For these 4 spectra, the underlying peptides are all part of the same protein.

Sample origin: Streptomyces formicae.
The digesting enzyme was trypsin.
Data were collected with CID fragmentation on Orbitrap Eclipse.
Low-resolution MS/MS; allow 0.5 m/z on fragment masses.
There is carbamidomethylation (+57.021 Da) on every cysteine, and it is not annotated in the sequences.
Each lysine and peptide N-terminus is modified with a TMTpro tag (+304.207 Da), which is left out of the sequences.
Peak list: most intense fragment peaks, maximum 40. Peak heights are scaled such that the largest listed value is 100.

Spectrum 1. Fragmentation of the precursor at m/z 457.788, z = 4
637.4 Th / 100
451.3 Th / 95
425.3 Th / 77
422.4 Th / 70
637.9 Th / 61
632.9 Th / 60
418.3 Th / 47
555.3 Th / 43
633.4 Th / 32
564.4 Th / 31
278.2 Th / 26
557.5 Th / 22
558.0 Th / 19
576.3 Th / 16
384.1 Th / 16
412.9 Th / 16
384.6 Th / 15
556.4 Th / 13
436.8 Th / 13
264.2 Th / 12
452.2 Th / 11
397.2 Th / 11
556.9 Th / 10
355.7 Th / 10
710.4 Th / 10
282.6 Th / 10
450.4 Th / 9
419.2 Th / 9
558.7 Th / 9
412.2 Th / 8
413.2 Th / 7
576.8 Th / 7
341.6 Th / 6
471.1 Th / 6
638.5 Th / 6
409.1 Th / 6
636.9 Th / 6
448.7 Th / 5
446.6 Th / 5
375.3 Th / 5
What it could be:
#1 LHPDREVLLK (99%)
Assignments:
637.4 Th / 100 <y8^2>
451.3 Th / 95 <y1>
425.3 Th / 77 <y8^3>
422.4 Th / 70 <b8^3>
637.9 Th / 61 <unassigned>
632.9 Th / 60 <b8^2>
418.3 Th / 47 <b1>
555.3 Th / 43 <b2>
633.4 Th / 32 <unassigned>
564.4 Th / 31 <y2>
278.2 Th / 26 <b2^2>
557.5 Th / 22 <unassigned>
558.0 Th / 19 <unassigned>
576.3 Th / 16 <b7^2>
384.1 Th / 16 <b4^2>
412.9 Th / 16 <unassigned>
384.6 Th / 15 <unassigned>
556.4 Th / 13 <b2 isotope>
436.8 Th / 13 <unassigned>
264.2 Th / 12 <unassigned>
452.2 Th / 11 <y1 isotope>
397.2 Th / 11 <unassigned>
556.9 Th / 10 <unassigned>
355.7 Th / 10 <unassigned>
710.4 Th / 10 <unassigned>
282.6 Th / 10 <unassigned>
450.4 Th / 9 <unassigned>
419.2 Th / 9 <b1 isotope>
558.7 Th / 9 <unassigned>
412.2 Th / 8 <unassigned>
413.2 Th / 7 <unassigned>
576.8 Th / 7 <unassigned>
341.6 Th / 6 <unassigned>
471.1 Th / 6 <y9^3>
638.5 Th / 6 <unassigned>
409.1 Th / 6 <unassigned>
636.9 Th / 6 <unassigned>
448.7 Th / 5 <unassigned>
446.6 Th / 5 <unassigned>
375.3 Th / 5 <unassigned>

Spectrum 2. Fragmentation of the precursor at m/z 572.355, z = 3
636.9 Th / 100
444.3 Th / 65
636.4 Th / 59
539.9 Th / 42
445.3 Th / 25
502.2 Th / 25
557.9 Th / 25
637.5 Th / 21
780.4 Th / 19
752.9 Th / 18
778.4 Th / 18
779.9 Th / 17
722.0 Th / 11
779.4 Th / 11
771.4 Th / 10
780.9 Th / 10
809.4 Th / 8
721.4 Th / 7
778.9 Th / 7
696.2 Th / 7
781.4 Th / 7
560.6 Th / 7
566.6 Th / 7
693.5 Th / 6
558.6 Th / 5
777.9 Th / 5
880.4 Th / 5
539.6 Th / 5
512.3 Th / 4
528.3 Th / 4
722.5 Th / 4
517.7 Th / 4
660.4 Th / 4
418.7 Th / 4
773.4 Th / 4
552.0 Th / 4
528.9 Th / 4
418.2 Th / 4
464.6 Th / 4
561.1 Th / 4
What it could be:
#1 RVPTAILTDLGVR (99%)
Assignments:
636.9 Th / 100 <unassigned>
444.3 Th / 65 <y4>
636.4 Th / 59 <b9^2>
539.9 Th / 42 <unassigned>
445.3 Th / 25 <y4 isotope>
502.2 Th / 25 <unassigned>
557.9 Th / 25 <unassigned>
637.5 Th / 21 <unassigned>
780.4 Th / 19 <unassigned>
752.9 Th / 18 <unassigned>
778.4 Th / 18 <unassigned>
779.9 Th / 17 <unassigned>
722.0 Th / 11 <unassigned>
779.4 Th / 11 <unassigned>
771.4 Th / 10 <b12^2>
780.9 Th / 10 <unassigned>
809.4 Th / 8 <unassigned>
721.4 Th / 7 <unassigned>
778.9 Th / 7 <unassigned>
696.2 Th / 7 <unassigned>
781.4 Th / 7 <unassigned>
560.6 Th / 7 <b2>
566.6 Th / 7 <unassigned>
693.5 Th / 6 <unassigned>
558.6 Th / 5 <unassigned>
777.9 Th / 5 <unassigned>
880.4 Th / 5 <unassigned>
539.6 Th / 5 <unassigned>
512.3 Th / 4 <unassigned>
528.3 Th / 4 <b7^2>
722.5 Th / 4 <unassigned>
517.7 Th / 4 <unassigned>
660.4 Th / 4 <y6>
418.7 Th / 4 <unassigned>
773.4 Th / 4 <y7>
552.0 Th / 4 <unassigned>
528.9 Th / 4 <unassigned>
418.2 Th / 4 <unassigned>
464.6 Th / 4 <unassigned>
561.1 Th / 4 <unassigned>

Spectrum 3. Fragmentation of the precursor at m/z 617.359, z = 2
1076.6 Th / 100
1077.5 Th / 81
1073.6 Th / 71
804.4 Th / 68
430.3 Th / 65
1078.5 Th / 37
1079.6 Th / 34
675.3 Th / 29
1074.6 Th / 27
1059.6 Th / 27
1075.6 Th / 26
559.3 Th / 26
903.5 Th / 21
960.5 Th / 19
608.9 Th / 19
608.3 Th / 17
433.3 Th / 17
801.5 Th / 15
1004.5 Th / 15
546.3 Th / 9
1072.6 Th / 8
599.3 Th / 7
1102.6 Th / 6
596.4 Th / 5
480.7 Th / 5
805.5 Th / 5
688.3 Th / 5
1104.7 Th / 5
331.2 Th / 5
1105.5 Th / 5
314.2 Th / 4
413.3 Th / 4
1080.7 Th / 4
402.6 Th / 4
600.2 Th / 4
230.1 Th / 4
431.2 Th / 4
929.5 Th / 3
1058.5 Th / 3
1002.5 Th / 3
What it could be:
#1 QLEEVGVR (99%)
Assignments:
1076.6 Th / 100 <unassigned>
1077.5 Th / 81 <unassigned>
1073.6 Th / 71 <unassigned>
804.4 Th / 68 <b4>
430.3 Th / 65 <y4>
1078.5 Th / 37 <unassigned>
1079.6 Th / 34 <unassigned>
675.3 Th / 29 <b3>
1074.6 Th / 27 <unassigned>
1059.6 Th / 27 <b7>
1075.6 Th / 26 <unassigned>
559.3 Th / 26 <y5>
903.5 Th / 21 <b5>
960.5 Th / 19 <b6>
608.9 Th / 19 <unassigned>
608.3 Th / 17 <prec-18^2>
433.3 Th / 17 <b1>
801.5 Th / 15 <y7>
1004.5 Th / 15 <unassigned>
546.3 Th / 9 <b2>
1072.6 Th / 8 <unassigned>
599.3 Th / 7 <unassigned>
1102.6 Th / 6 <unassigned>
596.4 Th / 5 <unassigned>
480.7 Th / 5 <unassigned>
805.5 Th / 5 <b4 isotope>
688.3 Th / 5 <y6>
1104.7 Th / 5 <unassigned>
331.2 Th / 5 <y3>
1105.5 Th / 5 <unassigned>
314.2 Th / 4 <y3-17>
413.3 Th / 4 <y4-17>
1080.7 Th / 4 <unassigned>
402.6 Th / 4 <unassigned>
600.2 Th / 4 <unassigned>
230.1 Th / 4 <unassigned>
431.2 Th / 4 <y4 isotope>
929.5 Th / 3 <unassigned>
1058.5 Th / 3 <unassigned>
1002.5 Th / 3 <unassigned>

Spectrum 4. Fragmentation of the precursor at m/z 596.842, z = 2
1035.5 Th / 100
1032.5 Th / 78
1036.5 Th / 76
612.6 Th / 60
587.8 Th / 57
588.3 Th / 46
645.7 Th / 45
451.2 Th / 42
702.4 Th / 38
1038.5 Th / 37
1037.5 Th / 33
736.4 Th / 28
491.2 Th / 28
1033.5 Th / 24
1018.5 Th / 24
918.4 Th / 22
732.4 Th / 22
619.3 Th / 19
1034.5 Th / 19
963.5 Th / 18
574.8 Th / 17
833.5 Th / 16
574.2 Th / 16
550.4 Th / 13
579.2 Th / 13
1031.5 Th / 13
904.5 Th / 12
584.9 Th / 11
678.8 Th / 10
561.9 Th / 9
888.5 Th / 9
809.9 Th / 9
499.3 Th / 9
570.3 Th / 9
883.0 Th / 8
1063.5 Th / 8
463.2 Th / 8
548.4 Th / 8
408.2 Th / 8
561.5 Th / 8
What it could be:
#1 WGALTANR (99%)
Assignments:
1035.5 Th / 100 <unassigned>
1032.5 Th / 78 <unassigned>
1036.5 Th / 76 <unassigned>
612.6 Th / 60 <unassigned>
587.8 Th / 57 <prec-18^2>
588.3 Th / 46 <unassigned>
645.7 Th / 45 <unassigned>
451.2 Th / 42 <unassigned>
702.4 Th / 38 <y7>
1038.5 Th / 37 <unassigned>
1037.5 Th / 33 <unassigned>
736.4 Th / 28 <unassigned>
491.2 Th / 28 <b1>
1033.5 Th / 24 <unassigned>
1018.5 Th / 24 <b7>
918.4 Th / 22 <unassigned>
732.4 Th / 22 <b4>
619.3 Th / 19 <b3>
1034.5 Th / 19 <unassigned>
963.5 Th / 18 <unassigned>
574.8 Th / 17 <unassigned>
833.5 Th / 16 <b5>
574.2 Th / 16 <y5>
550.4 Th / 13 <unassigned>
579.2 Th / 13 <unassigned>
1031.5 Th / 13 <unassigned>
904.5 Th / 12 <b6>
584.9 Th / 11 <unassigned>
678.8 Th / 10 <unassigned>
561.9 Th / 9 <unassigned>
888.5 Th / 9 <unassigned>
809.9 Th / 9 <unassigned>
499.3 Th / 9 <unassigned>
570.3 Th / 9 <unassigned>
883.0 Th / 8 <unassigned>
1063.5 Th / 8 <unassigned>
463.2 Th / 8 <a1>
548.4 Th / 8 <b2>
408.2 Th / 8 <unassigned>
561.5 Th / 8 <unassigned>

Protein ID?
Uncharacterized protein (KY5_4996, A0A291QEV6).

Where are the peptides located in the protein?
WGALTANR (11-18), QLEEVGVR (55-62), LHPDREVLLK (220-229), RVPTAILTDLGVR (293-305).

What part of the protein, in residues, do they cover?
They account for 39 of the protein's 446 residues (9%).